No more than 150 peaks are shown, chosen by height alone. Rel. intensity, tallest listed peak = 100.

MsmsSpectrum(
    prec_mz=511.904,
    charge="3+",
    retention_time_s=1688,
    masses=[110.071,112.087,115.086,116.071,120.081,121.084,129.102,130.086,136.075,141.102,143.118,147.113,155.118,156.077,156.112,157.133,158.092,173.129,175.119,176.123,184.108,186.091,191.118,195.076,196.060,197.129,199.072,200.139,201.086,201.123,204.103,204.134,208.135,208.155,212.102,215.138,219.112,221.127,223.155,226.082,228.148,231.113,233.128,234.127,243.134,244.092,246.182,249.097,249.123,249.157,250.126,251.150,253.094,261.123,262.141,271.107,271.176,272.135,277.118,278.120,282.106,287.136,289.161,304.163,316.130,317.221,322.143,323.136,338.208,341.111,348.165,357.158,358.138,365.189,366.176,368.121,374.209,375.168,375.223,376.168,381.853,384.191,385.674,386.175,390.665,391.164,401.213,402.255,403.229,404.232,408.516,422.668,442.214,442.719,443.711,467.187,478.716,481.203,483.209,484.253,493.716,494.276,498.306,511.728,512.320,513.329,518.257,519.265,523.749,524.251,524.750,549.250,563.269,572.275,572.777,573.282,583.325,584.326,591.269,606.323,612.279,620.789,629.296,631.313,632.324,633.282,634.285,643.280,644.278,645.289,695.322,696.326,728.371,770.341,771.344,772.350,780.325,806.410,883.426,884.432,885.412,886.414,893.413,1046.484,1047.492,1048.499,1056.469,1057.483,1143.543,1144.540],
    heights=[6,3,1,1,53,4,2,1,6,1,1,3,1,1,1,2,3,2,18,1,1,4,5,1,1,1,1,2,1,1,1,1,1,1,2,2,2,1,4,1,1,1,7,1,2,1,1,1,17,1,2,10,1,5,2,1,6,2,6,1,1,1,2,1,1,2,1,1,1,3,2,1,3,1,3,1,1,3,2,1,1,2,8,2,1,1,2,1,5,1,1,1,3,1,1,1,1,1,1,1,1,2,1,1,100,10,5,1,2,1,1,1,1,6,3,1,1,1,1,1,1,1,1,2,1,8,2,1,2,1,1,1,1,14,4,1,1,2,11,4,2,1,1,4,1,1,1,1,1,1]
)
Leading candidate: FENPYLHDDVER
ID confidence: 99%
Formula: C68H96N18O23; Calculated monoisotopic mass: 1532.6896 Da; Matched intensity: 54%; Backbone bonds with an ion: 10 of 11; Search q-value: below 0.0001
Assignments: immonium F at 120.081 | y1 at 175.119 | a2 at 249.123 | y6 at 770.341 | y7 at 883.426 | int LH at 251.150 | y5 at 633.282 | y6++ at 385.674 | int PY-CO at 233.128 | immonium Y at 136.075 | immonium H at 110.071 | y9++ at 572.275 | b2 at 277.118 | y3 at 403.229 | y4 at 518.257 | int PY at 261.123 | int LH-CO at 223.155 | y7 isotope at 884.432 | y6 isotope at 771.344 | immonium F isotope at 121.084 | y8 at 1046.484 | y1-NH3 at 158.092 | y7++ at 442.214 | y9++ isotope at 572.777 | immonium R-NH3 at 112.087 | int LHD at 366.176 | int NPY at 375.168 | y6++ isotope at 386.175 | y8++ at 523.749 | y5 isotope at 634.285 | a2 isotope at 250.126 | int NP at 212.102 | int EN at 244.092 | y9 at 1143.543 | int PYL at 374.209 | y4 isotope at 519.265 | y8++ isotope at 524.251 | y8 isotope at 1047.492 | int EN-H2O at 226.082 | y2 at 304.163 | y10-NH3++ at 620.789 | y1 isotope at 176.123 | int HD at 253.094 | y7++ isotope at 442.719 | y9++ 2nd isotope at 573.282 | b3 at 391.164 | y8 2nd isotope at 1048.499 | int LHDD at 481.203 | y9-H2O++ at 563.269 | y9 isotope at 1144.540 | int NP-CO at 184.108 | y6 2nd isotope at 772.350 | int NPY isotope at 376.168 | y10++ at 629.296 | int HDD at 368.121 | b2 isotope at 278.120 | y3 isotope at 404.232 | y8++ 2nd isotope at 524.750 | y9+++ at 381.853 | y2-NH3 at 287.136 | int HDDV at 467.187

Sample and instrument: The peptides result from digestion with trypsin. Measured on Q Exactive (HCD).